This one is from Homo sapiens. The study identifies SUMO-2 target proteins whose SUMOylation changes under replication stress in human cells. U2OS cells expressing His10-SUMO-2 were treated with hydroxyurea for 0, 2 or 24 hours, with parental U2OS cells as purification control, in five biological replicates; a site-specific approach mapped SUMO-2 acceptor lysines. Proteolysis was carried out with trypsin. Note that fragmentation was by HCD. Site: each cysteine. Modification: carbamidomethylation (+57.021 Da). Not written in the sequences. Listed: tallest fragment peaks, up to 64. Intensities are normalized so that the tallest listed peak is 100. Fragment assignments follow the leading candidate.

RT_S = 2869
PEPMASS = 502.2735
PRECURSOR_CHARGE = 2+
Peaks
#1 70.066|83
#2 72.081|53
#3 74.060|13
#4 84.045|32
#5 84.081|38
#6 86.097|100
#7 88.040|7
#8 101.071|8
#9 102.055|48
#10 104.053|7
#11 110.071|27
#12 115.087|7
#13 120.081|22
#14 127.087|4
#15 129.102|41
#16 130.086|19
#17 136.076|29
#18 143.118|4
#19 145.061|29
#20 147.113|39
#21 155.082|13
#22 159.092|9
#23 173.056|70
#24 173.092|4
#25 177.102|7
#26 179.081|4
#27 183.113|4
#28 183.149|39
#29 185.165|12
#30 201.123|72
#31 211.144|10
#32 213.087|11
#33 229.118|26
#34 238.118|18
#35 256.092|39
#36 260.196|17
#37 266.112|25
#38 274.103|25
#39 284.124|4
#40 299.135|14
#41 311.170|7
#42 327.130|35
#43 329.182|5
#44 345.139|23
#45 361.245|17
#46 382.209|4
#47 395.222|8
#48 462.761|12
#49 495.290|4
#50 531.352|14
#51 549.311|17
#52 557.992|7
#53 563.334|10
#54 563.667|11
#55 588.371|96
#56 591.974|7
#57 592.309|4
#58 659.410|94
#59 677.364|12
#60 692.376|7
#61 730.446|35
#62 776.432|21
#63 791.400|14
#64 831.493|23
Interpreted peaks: 86.097 imm L/I, 588.371 y6+, 659.410 y7+, 173.056 b1+, 102.055 imm E, 129.102 y1-H2O+, 256.092 b2-H2O+, 147.113 y1+, 84.081 imm K-NH3, 730.446 y8+, 327.130 b3-H2O+, 84.045 imm E-H2O, 145.061 a1+, 274.103 b2+, 345.139 b3+, 831.493 y9+, 130.086 y1-NH3+, 260.196 y2+, 361.245 y3+, 531.352 y5+, 74.060 imm T, 155.082 int TA-H2O, 329.182 int GGLT, 173.092 int TA
Proposed sequence: [+43.0058]-ETAAGGLTLK
Reliability: 99%
Molecular formula: C42H74N12O16; Error: -2.1 ppm; Explained intensity: 57%; Backbone bonds with an ion: 8 of 9; Order not fixed by the main ion series: G6-L7